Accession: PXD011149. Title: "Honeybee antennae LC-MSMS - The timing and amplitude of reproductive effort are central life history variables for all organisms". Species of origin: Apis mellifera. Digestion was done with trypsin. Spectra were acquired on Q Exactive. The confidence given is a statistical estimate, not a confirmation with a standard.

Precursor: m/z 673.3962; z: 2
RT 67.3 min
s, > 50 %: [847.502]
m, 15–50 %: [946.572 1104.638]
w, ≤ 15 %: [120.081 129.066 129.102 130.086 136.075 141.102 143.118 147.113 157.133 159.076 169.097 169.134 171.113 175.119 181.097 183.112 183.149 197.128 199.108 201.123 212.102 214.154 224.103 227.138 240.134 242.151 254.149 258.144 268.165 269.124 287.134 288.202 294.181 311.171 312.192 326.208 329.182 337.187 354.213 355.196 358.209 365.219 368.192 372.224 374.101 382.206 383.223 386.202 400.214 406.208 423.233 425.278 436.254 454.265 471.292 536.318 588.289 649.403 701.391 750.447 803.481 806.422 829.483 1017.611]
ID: AGISAVPTIIFTR
Confidence in the match: confident
Molecular formula: C62H104N16O17 | Monoisotopic mass: 1344.7765 Da | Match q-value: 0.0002 | From protein: Glutaredoxin 3 (409355, A0A7M7IS32) | Position in protein: 70-82 | Organism: Apis mellifera | Observed mass: 1344.778 Da | Residues whose order the peaks leave open: A1-G2, F11-T12
Peak labels: 120.081 -> F immonium, 129.066 -> b2, 143.118 -> GI-CO internal, 159.076 -> SA internal, 169.134 -> VP-CO internal, 171.113 -> GI internal, 175.119 -> y1, 181.097 -> PT-H2O internal, 183.112 -> IS-H2O internal, 197.128 -> VP internal, 199.108 -> PT internal, 201.123 -> IS internal, 214.154 -> a3, 240.134 -> GIS-H2O internal, 242.151 -> b3, 258.144 -> GIS internal, 268.165 -> AVP internal, 294.181 -> PTI-H2O internal, 311.171 -> b4-H2O, 312.192 -> PTI internal, 329.182 -> b4, 355.196 -> SAVP internal, 372.224 -> a5, 382.206 -> b5-H2O, 400.214 -> b5, 406.208 -> y3-NH3, 423.233 -> y3, 425.278 -> PTII internal, 536.318 -> y4, 649.403 -> y5, 750.447 -> y6, 829.483 -> y7-H2O, 847.502 -> y7, 946.572 -> y8, 1017.611 -> y9, 1104.638 -> y10